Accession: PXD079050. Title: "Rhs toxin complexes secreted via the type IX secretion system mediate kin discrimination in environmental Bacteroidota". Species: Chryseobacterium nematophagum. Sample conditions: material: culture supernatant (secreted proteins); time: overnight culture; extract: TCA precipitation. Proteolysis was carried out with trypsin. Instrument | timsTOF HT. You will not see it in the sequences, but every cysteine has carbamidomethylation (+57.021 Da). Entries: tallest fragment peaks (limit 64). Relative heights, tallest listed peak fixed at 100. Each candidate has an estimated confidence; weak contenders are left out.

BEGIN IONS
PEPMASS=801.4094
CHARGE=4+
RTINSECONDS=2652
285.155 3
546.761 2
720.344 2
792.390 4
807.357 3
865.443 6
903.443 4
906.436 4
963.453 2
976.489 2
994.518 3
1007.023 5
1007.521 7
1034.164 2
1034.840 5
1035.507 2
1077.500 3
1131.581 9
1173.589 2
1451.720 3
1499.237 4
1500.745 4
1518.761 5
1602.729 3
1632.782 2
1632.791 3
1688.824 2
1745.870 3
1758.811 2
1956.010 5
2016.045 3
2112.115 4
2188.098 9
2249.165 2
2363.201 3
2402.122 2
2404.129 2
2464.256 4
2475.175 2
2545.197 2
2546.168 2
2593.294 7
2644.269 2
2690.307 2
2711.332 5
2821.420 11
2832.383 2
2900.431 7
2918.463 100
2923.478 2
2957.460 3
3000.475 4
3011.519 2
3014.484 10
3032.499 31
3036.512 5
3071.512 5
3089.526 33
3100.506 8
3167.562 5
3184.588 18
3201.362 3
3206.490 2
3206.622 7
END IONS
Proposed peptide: IGNPLDETNHVGPLIDTDAVHQYEEAVKK (firm)
Molecular formula: C140H220N38O48
Calculated monoisotopic mass: 3201.5942 Da
Cleavages seen: 16 of 28
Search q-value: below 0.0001
Measured neutral mass: 3201.608 Da
Peak labels: 285.155 [b3], 903.443 [y24³⁺], 994.518 [y8], 1007.023 [y18²⁺], 1007.521 [y18²⁺ isotope], 1131.581 [y9], 1173.589 [y21-NH3²⁺], 1500.745 [y13-NH3], 1632.782 [y14], 1745.870 [y15], 1956.010 [y17], 2112.115 [y19], 2249.165 [y20], 2363.201 [y21], 2464.256 [y22], 2593.294 [y23], 2690.307 [y24-H2O], 2821.420 [y25], 2900.431 [y26-H2O], 2918.463 [y26], 3014.484 [y27-H2O], 3032.499 [y27], 3071.512 [y28-H2O], 3089.526 [y28]